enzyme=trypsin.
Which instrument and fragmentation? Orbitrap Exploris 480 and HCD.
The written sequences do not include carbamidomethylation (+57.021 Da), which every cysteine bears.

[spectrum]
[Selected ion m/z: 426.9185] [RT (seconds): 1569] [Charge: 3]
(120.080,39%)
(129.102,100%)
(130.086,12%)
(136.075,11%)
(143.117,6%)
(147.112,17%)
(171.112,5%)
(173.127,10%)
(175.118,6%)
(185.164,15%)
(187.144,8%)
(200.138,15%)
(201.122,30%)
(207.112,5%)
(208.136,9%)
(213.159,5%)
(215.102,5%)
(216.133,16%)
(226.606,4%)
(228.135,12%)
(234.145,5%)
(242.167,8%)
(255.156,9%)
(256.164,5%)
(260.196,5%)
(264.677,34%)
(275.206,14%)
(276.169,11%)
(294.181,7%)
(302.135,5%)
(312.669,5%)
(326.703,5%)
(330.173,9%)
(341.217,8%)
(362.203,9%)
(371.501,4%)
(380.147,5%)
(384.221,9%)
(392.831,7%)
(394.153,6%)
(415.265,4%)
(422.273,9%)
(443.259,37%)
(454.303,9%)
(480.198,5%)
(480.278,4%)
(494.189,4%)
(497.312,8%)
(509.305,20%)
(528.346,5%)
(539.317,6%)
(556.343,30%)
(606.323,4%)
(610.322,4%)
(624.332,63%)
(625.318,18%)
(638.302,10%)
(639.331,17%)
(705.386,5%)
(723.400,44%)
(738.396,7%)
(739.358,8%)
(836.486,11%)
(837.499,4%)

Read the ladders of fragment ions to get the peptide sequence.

Precursor m/z 426.9185, charge 3+, neutral mass 1277.734 Da.

y ladder (C-terminus first), start = water + proton (19.018):
y1 147.112: +128.094 = K
y2 275.206: +128.094 = K
y3 422.273: +147.067 = F
y4 509.305: +87.032 = S
y5 624.332: +115.027 = D
y6 723.400: +99.068 = V
y7 836.486: +113.086 = L/I
End of the y ladder to MH+: 442.25 = a gap, left open

Reading from the N-terminal end, the b series starts at a proton (1.007):
b2 216.133: +215.126 = possibly K + S (order not shown)
b3 330.173: +114.040 = N
b4 443.259: +113.086 = L/I
b5 556.343: +113.084 = L/I

The steps fix {215.126}NLLVDSFKK, where a mass stands for residues that they leave open. L is written for L/I.

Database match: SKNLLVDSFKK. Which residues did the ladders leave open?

215.126: SK, 215.127 by calculation
Its calculated mass is 1277.734 Da, and the precursor gives 1277.734.

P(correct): 0.99
Labelled peaks:
* 120.080 = imm F
* 129.102 = y1-H2O
* 130.086 = y1-NH3
* 147.112 = y1
* 185.164 = int. LV-CO
* 200.138 = int. NL-CO
* 213.159 = int. LV
* 215.102 = int. VD
* 216.133 = b2
* 228.135 = int. NL
* 255.156 = y4^2
* 275.206 = y2
* 276.169 = int. FK
* 302.135 = int. VDS
* 312.669 = y5^2
* 330.173 = b3
* 341.217 = int. NLL
* 362.203 = y6^2
* 415.265 = a4
* 422.273 = y3
* 443.259 = b4
* 509.305 = y4
* 528.346 = a5
* 539.317 = b5-NH3
* 556.343 = b5
* 606.323 = y5-H2O
* 624.332 = y5
* 705.386 = y6-H2O
* 723.400 = y6
* 836.486 = y7